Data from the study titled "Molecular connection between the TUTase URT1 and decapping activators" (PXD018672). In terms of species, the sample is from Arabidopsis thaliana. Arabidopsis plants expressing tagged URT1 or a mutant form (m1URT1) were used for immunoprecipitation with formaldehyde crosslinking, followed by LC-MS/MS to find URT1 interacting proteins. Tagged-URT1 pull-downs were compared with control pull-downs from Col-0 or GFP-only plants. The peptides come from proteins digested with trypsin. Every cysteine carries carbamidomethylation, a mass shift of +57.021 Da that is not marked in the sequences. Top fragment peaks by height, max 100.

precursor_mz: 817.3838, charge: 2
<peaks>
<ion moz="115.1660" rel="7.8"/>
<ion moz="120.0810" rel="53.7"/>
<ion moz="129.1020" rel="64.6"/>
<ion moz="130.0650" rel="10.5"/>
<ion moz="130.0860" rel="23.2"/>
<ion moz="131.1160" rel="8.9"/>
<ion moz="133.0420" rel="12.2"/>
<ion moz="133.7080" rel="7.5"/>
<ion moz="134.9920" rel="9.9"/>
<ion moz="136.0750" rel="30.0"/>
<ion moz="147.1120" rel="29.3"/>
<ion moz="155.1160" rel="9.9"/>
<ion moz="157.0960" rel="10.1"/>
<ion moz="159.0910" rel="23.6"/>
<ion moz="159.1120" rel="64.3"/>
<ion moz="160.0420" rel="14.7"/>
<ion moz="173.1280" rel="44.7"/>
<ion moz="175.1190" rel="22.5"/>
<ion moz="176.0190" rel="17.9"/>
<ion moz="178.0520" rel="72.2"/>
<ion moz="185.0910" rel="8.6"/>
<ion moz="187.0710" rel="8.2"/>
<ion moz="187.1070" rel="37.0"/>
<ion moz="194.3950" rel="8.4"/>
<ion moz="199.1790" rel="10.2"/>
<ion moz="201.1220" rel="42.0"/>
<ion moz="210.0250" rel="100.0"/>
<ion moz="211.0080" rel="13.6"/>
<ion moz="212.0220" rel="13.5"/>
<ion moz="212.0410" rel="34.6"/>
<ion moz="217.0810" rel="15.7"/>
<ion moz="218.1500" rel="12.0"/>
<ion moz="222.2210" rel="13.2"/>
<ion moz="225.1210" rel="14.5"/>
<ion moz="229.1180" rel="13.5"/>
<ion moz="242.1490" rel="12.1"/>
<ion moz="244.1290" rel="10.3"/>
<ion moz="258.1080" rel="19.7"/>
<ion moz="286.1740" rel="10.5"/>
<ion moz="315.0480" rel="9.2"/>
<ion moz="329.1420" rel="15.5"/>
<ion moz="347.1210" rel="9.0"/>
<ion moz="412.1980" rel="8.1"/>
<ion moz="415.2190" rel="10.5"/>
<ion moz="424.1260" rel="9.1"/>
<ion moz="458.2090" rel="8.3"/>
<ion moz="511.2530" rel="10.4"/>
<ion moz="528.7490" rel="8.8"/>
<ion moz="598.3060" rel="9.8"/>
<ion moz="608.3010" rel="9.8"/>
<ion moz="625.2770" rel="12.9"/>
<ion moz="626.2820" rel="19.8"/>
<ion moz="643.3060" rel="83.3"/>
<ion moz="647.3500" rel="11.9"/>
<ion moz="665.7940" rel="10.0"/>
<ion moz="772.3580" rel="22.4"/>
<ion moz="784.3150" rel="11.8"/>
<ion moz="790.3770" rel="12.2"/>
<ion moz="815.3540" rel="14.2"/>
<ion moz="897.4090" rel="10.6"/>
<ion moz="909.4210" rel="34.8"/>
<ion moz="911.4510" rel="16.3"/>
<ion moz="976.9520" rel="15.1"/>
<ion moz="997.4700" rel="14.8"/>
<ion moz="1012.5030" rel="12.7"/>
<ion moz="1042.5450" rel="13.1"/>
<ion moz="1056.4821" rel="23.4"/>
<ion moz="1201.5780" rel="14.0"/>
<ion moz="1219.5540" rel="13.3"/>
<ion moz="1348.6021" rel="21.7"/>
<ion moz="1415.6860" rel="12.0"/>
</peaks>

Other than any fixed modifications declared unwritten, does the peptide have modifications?
None.

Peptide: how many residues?
Residue count: 13.

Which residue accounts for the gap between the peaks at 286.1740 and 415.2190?
The separation is 129.0450, consistent with glutamate (E) at residue mass 129.0426.

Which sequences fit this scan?
1) SVVEYFHETYGFR (confidence 99%)

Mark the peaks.
120.0810 is imm F, 136.0750 is imm Y, 159.1120 is a(2), 175.1190 is y(1), 187.1070 is b(2), 286.1740 is b(3), 415.2190 is b(4), 528.7490 is y(8)^2, 665.7940 is y(10)-H2O^2, 772.3580 is y(6), 909.4210 is y(7), 1056.4821 is y(8), 1219.5540 is y(9), 1348.6021 is y(10)

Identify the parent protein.
Protein argonaute 1 (AGO1, O04379), residues 460 to 472 (shared; other genes: 2).